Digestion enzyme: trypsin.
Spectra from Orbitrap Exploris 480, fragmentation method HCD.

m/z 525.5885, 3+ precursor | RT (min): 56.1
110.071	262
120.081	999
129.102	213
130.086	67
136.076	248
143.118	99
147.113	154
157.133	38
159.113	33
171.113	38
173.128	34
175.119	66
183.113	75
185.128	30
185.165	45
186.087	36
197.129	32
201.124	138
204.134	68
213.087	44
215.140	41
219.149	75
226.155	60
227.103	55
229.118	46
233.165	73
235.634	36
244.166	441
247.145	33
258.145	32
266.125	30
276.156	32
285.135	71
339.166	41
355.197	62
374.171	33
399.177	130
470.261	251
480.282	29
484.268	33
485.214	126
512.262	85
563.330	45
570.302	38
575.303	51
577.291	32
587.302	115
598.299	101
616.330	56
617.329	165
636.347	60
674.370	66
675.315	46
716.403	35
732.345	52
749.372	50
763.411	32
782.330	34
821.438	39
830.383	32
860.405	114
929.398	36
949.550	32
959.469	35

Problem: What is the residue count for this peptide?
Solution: 13 residues.

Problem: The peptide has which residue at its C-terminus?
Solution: Lysine, i.e. K.

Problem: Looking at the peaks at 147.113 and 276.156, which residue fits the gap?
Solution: The two peaks differ by 129.043; this matches glutamate (E), residue mass 129.043.

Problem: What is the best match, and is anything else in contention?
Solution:
* HFAEIFNEPDVEK (almost certain)

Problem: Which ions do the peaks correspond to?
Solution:
mz,ion
110.071,H immonium
120.081,F immonium
129.102,y1-18
130.086,y1-17
147.113,y1
258.145,y2-18
276.156,y2
285.135,b2
485.214,b4
570.302,a5
587.302,y5
598.299,b5
830.383,y7

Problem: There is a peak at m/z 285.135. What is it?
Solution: m/z: 285.135 | Ion: b2 | Description: the first 2 residues (HF), charge 1+